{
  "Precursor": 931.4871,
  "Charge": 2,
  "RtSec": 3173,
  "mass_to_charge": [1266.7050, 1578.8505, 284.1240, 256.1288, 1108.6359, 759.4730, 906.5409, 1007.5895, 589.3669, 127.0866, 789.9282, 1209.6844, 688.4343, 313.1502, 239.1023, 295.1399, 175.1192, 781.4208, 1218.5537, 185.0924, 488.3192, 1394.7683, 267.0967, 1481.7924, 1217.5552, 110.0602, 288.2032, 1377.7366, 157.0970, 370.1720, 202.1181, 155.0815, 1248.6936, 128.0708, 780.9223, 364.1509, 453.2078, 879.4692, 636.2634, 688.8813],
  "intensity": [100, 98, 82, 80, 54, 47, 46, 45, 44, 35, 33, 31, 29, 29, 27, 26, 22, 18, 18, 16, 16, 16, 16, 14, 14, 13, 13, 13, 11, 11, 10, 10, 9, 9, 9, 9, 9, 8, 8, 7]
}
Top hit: (+26)-QEPSQGTTTFAVTSILR
Match probability: 75%
Alternative assignments: other [25%]
Fragment assignments:
a1: 127.0866
b1: 155.0815
int PS-CO: 157.0970
y1: 175.1192
int PS: 185.0924
a2: 256.1288
b2-NH3: 267.0967
b2: 284.1240
y2: 288.2032
int PSQ-H2O: 295.1399
int PSQ: 313.1502
b3-NH3: 364.1509
int PSQG: 370.1720
y4: 488.3192
y5: 589.3669
b6-NH3: 636.2634
y6: 688.4343
y13-H2O 2+: 688.8813
y7: 759.4730
y15-H2O 2+: 780.9223
y15-NH3 2+: 781.4208
y15 2+: 789.9282
y8: 906.5409
y9: 1007.5895
y10: 1108.6359
y11: 1209.6844
y12-H2O: 1248.6936
y12: 1266.7050
y13-NH3: 1377.7366
y13: 1394.7683
y14: 1481.7924
y15: 1578.8505

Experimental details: Material from Homo sapiens was analysed. Experimental condition: extract: 3-10 kDa ultrafiltration fraction. The protease here was trypsin. For these measurements the instrument was Orbitrap Fusion Lumos and fragmentation was done by HCD.